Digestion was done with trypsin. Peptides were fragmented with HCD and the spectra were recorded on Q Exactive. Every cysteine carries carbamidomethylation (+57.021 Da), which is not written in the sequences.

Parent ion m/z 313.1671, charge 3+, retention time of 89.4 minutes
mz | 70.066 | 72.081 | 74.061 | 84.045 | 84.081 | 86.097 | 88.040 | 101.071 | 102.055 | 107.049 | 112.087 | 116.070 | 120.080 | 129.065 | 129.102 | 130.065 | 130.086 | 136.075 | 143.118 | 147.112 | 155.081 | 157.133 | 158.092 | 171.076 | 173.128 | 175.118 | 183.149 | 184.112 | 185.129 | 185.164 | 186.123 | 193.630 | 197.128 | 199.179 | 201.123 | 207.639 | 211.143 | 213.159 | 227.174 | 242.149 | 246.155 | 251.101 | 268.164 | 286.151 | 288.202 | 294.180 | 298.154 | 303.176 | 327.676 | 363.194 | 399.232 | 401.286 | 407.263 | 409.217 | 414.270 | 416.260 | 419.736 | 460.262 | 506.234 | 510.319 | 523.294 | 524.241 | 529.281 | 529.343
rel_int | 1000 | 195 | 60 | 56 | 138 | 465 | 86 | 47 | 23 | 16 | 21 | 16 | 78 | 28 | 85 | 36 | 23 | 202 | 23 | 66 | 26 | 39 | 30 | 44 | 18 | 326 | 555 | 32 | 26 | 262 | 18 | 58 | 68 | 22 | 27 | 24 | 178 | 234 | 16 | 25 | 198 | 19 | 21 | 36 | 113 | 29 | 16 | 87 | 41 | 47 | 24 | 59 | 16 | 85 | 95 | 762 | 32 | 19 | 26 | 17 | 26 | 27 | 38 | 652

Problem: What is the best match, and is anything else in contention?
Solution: KWVDYAR 0.98

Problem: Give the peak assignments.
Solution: 175.118 -> y1, 136.075 -> immonium Y, 246.155 -> y2, 72.081 -> immonium V, 84.081 -> immonium K-NH3, 88.040 -> immonium D, 409.217 -> y3, 529.281 -> b4, 158.092 -> b2++, 524.241 -> y4, 506.234 -> y4-H2O, 112.087 -> immonium R-NH3, 298.154 -> b2-NH3

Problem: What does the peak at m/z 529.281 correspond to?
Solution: m/z 529.281 is due to b4, that is, the first 4 residues (KWVD), charge 1+.